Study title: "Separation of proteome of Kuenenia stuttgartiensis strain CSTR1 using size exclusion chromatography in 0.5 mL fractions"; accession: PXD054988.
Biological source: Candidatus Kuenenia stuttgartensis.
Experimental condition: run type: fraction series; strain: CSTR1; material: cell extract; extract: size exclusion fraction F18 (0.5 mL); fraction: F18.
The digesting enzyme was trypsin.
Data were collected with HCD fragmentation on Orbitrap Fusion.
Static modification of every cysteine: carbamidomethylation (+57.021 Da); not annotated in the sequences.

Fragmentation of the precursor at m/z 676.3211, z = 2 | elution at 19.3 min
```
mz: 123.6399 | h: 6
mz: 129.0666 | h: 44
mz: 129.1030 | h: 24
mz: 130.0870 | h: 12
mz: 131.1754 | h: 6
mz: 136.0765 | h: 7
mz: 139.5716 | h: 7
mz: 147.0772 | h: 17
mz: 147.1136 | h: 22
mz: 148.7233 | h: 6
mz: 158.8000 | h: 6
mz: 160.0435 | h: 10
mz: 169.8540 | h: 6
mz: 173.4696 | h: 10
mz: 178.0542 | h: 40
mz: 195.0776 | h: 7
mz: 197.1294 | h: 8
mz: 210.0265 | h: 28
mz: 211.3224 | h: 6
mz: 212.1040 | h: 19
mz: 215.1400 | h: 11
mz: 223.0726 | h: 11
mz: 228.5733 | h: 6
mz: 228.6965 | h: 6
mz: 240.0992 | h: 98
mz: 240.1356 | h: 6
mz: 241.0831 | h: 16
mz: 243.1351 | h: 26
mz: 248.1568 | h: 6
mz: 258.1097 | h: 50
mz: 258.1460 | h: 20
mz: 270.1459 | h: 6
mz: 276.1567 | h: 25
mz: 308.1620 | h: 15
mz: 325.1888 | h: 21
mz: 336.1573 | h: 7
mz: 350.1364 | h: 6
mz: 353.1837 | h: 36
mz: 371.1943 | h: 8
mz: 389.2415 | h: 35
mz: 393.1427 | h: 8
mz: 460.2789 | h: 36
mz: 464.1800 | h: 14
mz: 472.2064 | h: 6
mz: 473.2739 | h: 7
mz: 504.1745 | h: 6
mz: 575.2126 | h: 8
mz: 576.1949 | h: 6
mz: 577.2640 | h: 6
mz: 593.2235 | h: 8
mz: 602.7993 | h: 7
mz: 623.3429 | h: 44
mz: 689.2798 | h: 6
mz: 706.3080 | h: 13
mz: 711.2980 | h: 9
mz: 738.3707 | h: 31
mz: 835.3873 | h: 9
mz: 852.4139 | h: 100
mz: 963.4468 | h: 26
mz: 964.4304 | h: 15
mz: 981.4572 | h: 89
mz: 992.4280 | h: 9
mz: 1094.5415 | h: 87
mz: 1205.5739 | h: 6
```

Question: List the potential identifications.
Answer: EQLENDYALEK
Confidence: high, 99%

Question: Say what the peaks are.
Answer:
852.4139,y7
240.0992,b2-H2O
981.4572,y8
1094.5415,y9
258.1097,b2
623.3429,y5
460.2789,y4
353.1837,b3-H2O
389.2415,y3
738.3707,y6
243.1351,int. LE
963.4468,y8-H2O
276.1567,y2
129.1030,y1-H2O
147.1136,y1
258.1460,y2-H2O
241.0831,b2-NH3
964.4304,y8-NH3
464.1800,int. NDYA
130.0870,y1-NH3
215.1400,int. LE-CO
835.3873,y7-NH3
711.2980,b6-H2O
393.1427,int. NDY
371.1943,b3
136.0765,imm(Y)
602.7993,y10-H2O(2+)
1205.5739,y10-NH3
472.2064,int. LEND
350.1364,int. DYA

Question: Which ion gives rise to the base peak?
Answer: At m/z 852.4139: y7, corresponding to the last 7 residues (NDYALEK), charge 1+.

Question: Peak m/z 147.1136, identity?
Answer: It is y1 at m/z 147.1136: the last residue (K), charge 1+.

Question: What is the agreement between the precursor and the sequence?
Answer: Error in ppm: -2.0 (calculated m/z 676.3224).

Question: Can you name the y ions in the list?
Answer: y1, y2, y3, y4, y5, y6, y7, y8 and y9.